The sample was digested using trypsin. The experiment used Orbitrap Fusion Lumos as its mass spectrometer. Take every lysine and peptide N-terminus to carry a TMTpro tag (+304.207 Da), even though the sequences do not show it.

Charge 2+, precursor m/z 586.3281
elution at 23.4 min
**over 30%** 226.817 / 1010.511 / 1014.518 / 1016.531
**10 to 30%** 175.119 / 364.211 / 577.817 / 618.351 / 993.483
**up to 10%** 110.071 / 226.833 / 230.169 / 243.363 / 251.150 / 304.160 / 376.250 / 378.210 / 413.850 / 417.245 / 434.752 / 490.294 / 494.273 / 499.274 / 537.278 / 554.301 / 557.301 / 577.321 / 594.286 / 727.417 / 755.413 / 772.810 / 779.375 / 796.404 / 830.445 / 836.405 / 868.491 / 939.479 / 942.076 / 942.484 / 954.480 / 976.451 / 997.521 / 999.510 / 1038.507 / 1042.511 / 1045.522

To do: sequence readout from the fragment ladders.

Precursor neutral mass is 1170.642 Da (m/z 586.3281, charge state 2+).

Stepping through the y ions from the C-terminus, beginning from water plus a proton (19.018):
y1 175.119: +156.101 = R
y2 304.160: +129.041 = E
y3 417.245: +113.085 = L/I
y4 554.301: +137.056 = H
y6 796.404: +242.103 = perhaps N + Q (order unknown)
Difference between MH+ and the last y ion: 375.24 = A with the terminal +304.21

b ions, from the N-terminus, starting at a proton (1.007):
b1 376.250: +375.243 = A with the terminal +304.21
b2 490.294: +114.044 = N
b3 618.351: +128.057 = Q
b4 755.413: +137.062 = H
b5 868.491: +113.078 = L/I
b6 997.521: +129.030 = E
Remainder from the last b ion to MH+ minus water: 156.12 = R

The peptide matched here is ANQHLER; its mass is calculated as 1170.643 Da. The ladders do not distinguish L from I.

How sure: 99%
Fragment matches:
618.351: b3
175.119: y1
577.817: prec-17^2+
378.210: b4^2+
997.521: b6
110.071: immonium H
537.278: y4-17
499.274: b6^2+
755.413: b4
727.417: a4
434.752: b5^2+
868.491: b5
796.404: y6
490.294: b2
417.245: y3
779.375: y6-17
577.321: prec-18^2+
304.160: y2
376.250: b1
554.301: y4